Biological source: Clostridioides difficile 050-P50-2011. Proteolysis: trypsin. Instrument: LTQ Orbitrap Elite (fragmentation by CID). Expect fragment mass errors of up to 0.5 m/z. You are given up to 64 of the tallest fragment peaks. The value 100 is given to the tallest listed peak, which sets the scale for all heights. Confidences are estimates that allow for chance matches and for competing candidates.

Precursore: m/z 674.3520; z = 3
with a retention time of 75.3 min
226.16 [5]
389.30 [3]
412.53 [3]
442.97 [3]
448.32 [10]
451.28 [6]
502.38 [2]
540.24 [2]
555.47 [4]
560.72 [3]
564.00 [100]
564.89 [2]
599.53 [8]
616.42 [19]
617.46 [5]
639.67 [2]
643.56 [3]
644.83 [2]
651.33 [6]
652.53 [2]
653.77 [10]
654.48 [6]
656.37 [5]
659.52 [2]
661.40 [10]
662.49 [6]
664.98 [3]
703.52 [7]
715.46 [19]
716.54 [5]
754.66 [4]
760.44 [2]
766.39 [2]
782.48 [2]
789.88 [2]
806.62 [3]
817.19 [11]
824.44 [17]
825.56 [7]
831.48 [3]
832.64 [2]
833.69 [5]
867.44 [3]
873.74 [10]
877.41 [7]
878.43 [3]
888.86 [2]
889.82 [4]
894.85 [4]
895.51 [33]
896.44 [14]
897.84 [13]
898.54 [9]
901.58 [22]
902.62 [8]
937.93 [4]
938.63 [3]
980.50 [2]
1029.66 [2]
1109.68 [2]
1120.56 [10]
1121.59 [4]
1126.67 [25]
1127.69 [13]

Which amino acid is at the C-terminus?
Lysine [K].

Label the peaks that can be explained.
389.30 = y3, 502.38 = y4, 616.42 = y5, 715.46 = y6, 901.58 = y7, 451.28 = y7++, 1029.66 = y8, 1126.67 = y9, 564.00 = y9++, 599.53 = y10++, 754.66 = y12++, 789.88 = y13++, 833.69 = y14++, 897.84 = y15++, 661.40 = b6, 824.44 = b7, 895.51 = b8, 448.32 = b8++, 1120.56 = b10, 653.77 = b11++, 703.52 = b12++, 760.44 = b13++, 817.19 = b14++, 873.74 = b15++, 1109.68 = y9-NH3, 877.41 = b8-H2O, 617.46 = y5 isotope, 716.54 = y6 isotope, 825.56 = b7 isotope, 878.43 = b8-H2O isotope, 896.44 = b8 isotope, 902.62 = y7 isotope, 1121.59 = b10 isotope, 1127.69 = y9 isotope

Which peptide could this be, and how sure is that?
LIESAM(ox)YAPQWVNIIEK
Assignment confidence: 99%

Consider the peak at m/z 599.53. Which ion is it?
m/z 599.53 is labelled y10++, which refers to the last 10 residues (APQWVNIIEK), charge 2+.